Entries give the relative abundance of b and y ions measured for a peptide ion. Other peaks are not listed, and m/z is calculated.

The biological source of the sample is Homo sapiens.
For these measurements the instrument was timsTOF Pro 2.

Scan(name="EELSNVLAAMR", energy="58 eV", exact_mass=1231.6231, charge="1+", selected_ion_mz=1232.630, mzs=[259.092,372.177,377.197,448.234,459.209,573.251,660.386,672.320,774.429,785.404,856.441,927.478,974.545,1103.588], intensities=[26,46,72,48,100,61,22,78,46,22,52,22,78,80], assignment=["b(2)+","b(3)+","y(3)+","y(4)+","b(4)+","b(5)+","y(6)+","b(6)+","y(7)+","b(7)+","b(8)+","b(9)+","y(9)+","y(10)+"])

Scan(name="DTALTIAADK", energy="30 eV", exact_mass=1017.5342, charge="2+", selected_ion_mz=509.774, mzs=[217.082,262.140,288.119,333.177,401.203,404.214,502.251,517.298,618.346,731.430,757.409,802.467,903.515], intensities=[19,10,17,20,4,40,15,50,100,38,11,39,5], assignment=["b(2)+","y(2)+","b(3)+","y(3)+","b(4)+","y(4)+","b(5)+","y(5)+","y(6)+","y(7)+","b(8)+","y(8)+","y(9)+"])

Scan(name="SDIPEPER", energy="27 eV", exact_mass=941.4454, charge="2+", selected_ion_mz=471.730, mzs=[203.066,304.162,316.150,401.214,530.257,627.310,740.394,855.421], intensities=[5,15,5,68,6,100,21,17], assignment=["b(2)+","y(2)+","b(3)+","y(3)+","y(4)+","y(5)+","y(6)+","y(7)+"])

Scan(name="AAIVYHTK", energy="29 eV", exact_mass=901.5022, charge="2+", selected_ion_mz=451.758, mzs=[248.160,385.219,548.283,647.351,760.435,831.472], intensities=[24,19,58,100,38,11], assignment=["y(2)+","y(3)+","y(4)+","y(5)+","y(6)+","y(7)+"])

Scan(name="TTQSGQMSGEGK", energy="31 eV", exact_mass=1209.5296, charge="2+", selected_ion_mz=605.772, mzs=[477.230,608.271,736.329,793.351,880.383,1008.441], intensities=[22,24,46,100,80,54], assignment=["y(5)+","y(6)+","y(7)+","y(8)+","y(9)+","y(10)+"])

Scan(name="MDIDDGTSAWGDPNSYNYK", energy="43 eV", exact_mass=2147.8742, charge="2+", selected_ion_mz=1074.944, mzs=[247.075,424.219,587.282,647.234,748.282,788.357,835.314,885.410,906.351,1057.458,1149.452,1243.538], intensities=[56,25,79,52,96,100,44,42,69,25,44,38], assignment=["b(2)+","y(3)+","y(4)+","b(6)+","b(7)+","y(6)+","b(8)+","y(7)+","b(9)+","y(9)+","b(11)+","y(10)+"])

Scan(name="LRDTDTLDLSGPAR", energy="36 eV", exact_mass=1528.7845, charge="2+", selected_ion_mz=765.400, mzs=[270.192,343.209,400.230,600.346,601.294,715.373,828.457,929.505,930.453,1145.580], intensities=[44,56,26,82,84,94,22,100,22,40], assignment=["b(2)+","y(3)+","y(4)+","y(6)+","b(5)+","y(7)+","y(8)+","y(9)+","b(8)+","y(11)+"])